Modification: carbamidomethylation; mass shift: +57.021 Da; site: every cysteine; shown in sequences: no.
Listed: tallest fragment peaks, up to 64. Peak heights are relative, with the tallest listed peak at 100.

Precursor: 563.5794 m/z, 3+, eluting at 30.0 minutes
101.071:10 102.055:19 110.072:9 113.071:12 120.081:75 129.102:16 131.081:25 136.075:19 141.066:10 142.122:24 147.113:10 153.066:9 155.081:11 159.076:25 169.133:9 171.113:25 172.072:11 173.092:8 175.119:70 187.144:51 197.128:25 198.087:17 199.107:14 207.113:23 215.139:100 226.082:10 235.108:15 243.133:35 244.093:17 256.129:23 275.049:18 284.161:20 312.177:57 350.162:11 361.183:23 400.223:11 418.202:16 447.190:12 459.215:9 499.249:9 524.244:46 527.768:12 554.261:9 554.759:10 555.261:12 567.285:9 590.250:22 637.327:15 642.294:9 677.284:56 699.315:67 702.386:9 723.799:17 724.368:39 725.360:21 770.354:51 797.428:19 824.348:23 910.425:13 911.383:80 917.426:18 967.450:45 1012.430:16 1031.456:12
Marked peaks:
- 101.071: imm. Q
- 102.055: imm. E
- 110.072: imm. H
- 120.081: imm. F
- 175.119: y1
- 215.139: a2
- 243.133: b2
- 312.177: y2
- 350.162: y6(2+)
- 459.215: y8(2+)
- 555.261: y4
- 642.294: y5
- 699.315: y6
- 723.799: y13(2+)
- 770.354: y7
- 917.426: y8
- 1031.456: y9
Best hit: LENGDENFAGSQDHR
Est. probability: 0.99
PTMs: none
Chemical formula: C68H101N23O28
Calculated mass: 1687.7186 Da
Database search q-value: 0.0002
Species: Marchantia polymorpha
Order not fixed by the main ion series: L1-E2, N3-E6, Q12-D13
Apparently also in the isolation window: LTSFSGDQDR (2+), giving y3 418.202, y5 590.250, y6 677.284, y7 824.348, y8 911.383, y9 1012.430

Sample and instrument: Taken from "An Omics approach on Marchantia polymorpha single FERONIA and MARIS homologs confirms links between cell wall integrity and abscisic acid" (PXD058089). The sample was taken from Marchantia polymorpha. Recorded for this sample: run type: fraction series; material: thallus with rhizoids; pooled conditions: Tak-1, Tak-2, Mpfer-1, Mpmri-1; extract: strong cation exchange fractionation; fraction: SCX fraction 6. Enzyme used for proteolysis: trypsin. The instrument in this experiment was Q Exactive Plus; ions were fragmented by HCD.